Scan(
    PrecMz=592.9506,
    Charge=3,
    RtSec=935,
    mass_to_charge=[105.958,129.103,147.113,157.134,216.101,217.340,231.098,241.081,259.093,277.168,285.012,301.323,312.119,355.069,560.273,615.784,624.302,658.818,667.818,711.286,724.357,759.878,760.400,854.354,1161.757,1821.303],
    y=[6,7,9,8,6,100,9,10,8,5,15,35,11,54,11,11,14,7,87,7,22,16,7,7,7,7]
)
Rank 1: EEALSQEQQRSSQEK
Confidence: 90%
Molecular formula: C70H117N23O31
Precursor error: +0.8 ppm
Matched intensity: 46%
Backbone bonds with an ion: 6 of 14
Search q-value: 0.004
From protein: Huntingtin-interacting protein 1-related protein (Hip1r, Q9JKY5)
Residues whose order the peaks leave open: E7-E14
Peak labels: 129.103 [y1-18]; 147.113 [y1]; 231.098 [a2]; 241.081 [b2-18]; 259.093 [b2]; 312.119 [b3-18]; 560.273 [y9^2]; 615.784 [y10-17^2]; 624.302 [y10^2]; 658.818 [y11-18^2]; 667.818 [y11^2]; 724.357 [y12^2]; 759.878 [y13^2]

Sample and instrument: The sample material stems from Mus musculus. Recorded for this sample: strain: C57BL/10J; extract: SDS lysate, MED FASP LysC and trypsin digest. The protease here was trypsin. Precursors were fragmented using HCD; instrument: Q Exactive HF.